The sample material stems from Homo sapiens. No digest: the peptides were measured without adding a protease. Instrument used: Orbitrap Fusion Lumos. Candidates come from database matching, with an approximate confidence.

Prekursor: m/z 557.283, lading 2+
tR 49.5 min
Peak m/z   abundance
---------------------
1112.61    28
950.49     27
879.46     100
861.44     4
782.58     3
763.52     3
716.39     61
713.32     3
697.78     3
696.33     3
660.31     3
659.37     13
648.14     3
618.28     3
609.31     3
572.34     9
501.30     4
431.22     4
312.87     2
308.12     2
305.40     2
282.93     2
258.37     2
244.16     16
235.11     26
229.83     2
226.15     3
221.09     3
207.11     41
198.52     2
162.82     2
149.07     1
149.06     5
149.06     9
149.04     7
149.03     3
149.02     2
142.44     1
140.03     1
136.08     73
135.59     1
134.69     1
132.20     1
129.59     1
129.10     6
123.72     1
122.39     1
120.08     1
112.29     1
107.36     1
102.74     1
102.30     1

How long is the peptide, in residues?
Its length is 11 residues.

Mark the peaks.
m/z 879.46: y9
m/z 136.08: imm. Y
m/z 716.39: y8
m/z 207.11: a2
m/z 950.49: y10
m/z 235.11: b2
m/z 244.16: y2
m/z 659.37: y7
m/z 572.34: y6
m/z 129.10: y1-H2O
m/z 501.30: y5
m/z 431.22: y9-H2O++
m/z 861.44: y9-H2O
m/z 221.09: int(YG)
m/z 226.15: y2-H2O
m/z 308.12: int(YGS)

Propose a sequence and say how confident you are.
YAYGSAGSLPK, 0.99

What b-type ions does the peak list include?
b2.

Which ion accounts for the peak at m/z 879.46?
m/z 879.46: y9, the last 9 residues (YGSAGSLPK), charge 1+.